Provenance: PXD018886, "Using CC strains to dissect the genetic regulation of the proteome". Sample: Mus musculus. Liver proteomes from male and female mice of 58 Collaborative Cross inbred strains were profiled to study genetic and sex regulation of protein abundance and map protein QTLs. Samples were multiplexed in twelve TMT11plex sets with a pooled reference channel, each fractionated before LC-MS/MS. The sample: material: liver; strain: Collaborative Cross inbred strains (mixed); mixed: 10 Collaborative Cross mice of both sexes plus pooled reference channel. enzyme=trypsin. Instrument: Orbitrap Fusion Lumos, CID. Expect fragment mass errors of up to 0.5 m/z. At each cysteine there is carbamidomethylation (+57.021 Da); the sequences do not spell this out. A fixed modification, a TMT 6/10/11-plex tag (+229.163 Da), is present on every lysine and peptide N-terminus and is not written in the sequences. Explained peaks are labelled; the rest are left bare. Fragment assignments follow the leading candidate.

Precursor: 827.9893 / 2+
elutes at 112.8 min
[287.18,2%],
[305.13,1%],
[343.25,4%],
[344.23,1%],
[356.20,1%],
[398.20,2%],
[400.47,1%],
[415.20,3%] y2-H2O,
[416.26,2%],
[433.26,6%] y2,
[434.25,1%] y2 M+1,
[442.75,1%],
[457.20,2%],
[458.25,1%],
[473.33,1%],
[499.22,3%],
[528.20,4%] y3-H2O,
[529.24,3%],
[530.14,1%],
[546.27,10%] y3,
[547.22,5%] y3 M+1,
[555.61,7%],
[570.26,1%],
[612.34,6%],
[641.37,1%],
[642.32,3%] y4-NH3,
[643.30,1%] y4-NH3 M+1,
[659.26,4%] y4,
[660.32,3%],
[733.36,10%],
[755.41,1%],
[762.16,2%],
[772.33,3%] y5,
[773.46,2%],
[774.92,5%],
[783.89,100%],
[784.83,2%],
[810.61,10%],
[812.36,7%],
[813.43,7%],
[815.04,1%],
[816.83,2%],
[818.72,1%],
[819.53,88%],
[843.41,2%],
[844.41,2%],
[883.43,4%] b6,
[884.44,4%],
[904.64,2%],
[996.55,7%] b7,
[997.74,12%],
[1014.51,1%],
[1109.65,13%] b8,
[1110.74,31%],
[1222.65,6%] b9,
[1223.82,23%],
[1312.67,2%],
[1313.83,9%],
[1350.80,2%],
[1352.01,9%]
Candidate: GLGECHLLLGK [99%]
Formula: C68[13C]8H129N17[15N]2O19S; Precursor mass error: -0.1 ppm; Bonds covered: 4 of 10; Observed mass: 1653.964 Da; Residues the ladder does not order: G1-H6, G10-K11